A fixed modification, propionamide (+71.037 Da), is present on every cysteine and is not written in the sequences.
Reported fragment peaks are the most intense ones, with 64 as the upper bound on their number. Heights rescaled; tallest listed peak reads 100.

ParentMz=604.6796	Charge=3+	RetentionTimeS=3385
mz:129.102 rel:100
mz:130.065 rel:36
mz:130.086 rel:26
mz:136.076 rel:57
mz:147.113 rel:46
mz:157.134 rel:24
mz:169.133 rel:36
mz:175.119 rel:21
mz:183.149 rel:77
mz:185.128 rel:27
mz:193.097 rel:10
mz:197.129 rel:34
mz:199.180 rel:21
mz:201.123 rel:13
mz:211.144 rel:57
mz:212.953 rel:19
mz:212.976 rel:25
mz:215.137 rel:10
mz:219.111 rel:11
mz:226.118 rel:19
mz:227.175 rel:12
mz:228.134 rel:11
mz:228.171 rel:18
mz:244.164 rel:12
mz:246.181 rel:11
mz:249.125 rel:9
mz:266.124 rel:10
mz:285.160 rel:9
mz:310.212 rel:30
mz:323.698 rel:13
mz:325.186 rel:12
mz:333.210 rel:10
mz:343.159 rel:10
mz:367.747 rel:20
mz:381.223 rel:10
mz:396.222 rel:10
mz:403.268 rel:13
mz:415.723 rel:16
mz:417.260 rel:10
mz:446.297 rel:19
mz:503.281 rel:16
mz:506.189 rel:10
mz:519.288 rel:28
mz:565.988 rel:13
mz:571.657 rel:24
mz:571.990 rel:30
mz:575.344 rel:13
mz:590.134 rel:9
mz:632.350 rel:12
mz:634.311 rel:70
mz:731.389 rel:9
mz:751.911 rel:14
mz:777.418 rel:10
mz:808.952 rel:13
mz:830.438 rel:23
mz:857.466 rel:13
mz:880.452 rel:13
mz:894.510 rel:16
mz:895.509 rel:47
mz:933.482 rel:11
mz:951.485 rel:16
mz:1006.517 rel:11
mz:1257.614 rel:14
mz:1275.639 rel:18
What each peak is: {"y1": 147.113, "y2": 246.181, "y3": 333.210, "y4": 446.297, "y5": 575.344, "y7": 880.452, "y8": 951.485, "y11": 1275.639, "y13^2+": 751.911, "y15^3+": 571.657, "b2": 197.129, "b3": 310.212, "y1-H2O": 129.102, "y1-NH3": 130.086, "y2-H2O": 228.171, "y4-NH3^2+": 215.137, "y8-H2O": 933.482, "a2": 169.133, "internal PQV": 325.186, "internal PQVA": 396.222, "internal ASW[Dioxidation]E": 506.189, "y15^3+ M+1": 571.990}
Suggested sequence: VPIVKPQVASW[Dioxidation]ELSVK
Estimated probability: 0.85
Next best: something unlisted 0.15
PTMs: dioxidation on W11
Calculated mass: 1811.0193 Da
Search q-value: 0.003
From protein: Propionyl-CoA carboxylase alpha chain, mitochondrial (PCCA, A0A3Q1LYL5)
Position in protein: 551-566
Taxon: Bos taurus
Measured neutral mass: 1811.017 Da

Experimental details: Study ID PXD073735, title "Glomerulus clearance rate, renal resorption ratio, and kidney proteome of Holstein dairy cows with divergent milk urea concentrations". The sample comes from Bos taurus. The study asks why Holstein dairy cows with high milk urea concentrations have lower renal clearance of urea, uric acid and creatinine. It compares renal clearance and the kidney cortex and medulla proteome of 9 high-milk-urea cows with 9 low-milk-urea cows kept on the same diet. Sample details: strain: German Holstein; material: kidney cortex and medulla; medium: total mixed ration, 15% crude protein. The proteins underwent trypsin digestion. Data were collected on Q Exactive HF.